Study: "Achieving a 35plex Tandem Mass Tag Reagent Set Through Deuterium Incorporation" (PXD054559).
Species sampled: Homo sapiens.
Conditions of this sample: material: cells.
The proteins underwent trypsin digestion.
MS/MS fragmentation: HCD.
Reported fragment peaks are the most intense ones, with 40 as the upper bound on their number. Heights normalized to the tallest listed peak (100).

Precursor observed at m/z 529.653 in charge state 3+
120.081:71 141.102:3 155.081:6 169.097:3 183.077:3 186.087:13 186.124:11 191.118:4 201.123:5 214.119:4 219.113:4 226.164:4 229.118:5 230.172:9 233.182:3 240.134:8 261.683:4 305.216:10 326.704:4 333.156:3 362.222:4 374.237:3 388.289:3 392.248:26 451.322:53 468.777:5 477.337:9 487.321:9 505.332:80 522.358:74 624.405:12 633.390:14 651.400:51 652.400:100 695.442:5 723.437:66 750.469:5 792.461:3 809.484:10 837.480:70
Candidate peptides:
1. [+304.2071]-SIFANVEAK[+304.2071] | 99%
Modified residues: a TMTpro tag on the N-terminus and a TMTpro tag on K9
Theoretical neutral mass: 1585.9325 Da
Explained intensity: 93%
Backbone bonds with an ion: 8 of 8
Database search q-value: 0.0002
Fragment assignments: 652.400 = b3; 505.332 = b2; 522.358 = y2; 120.081 = immonium F; 837.480 = b5; 723.437 = b4; 451.322 = y1; 651.400 = y3; 392.248 = b1; 633.390 = y3-H2O; 186.087 = int AN; 624.405 = a3; 186.124 = int NV-CO; 809.484 = a5; 305.216 = tag ion; 487.321 = b2-H2O; 477.337 = a2; 750.469 = y4; 695.442 = a4; 201.123 = int VE-CO; 229.118 = int VE; 214.119 = int NV; 261.683 = y2 2+; 226.164 = y1 2+; 191.118 = int FA-CO; 219.113 = int FA; 333.156 = int FAN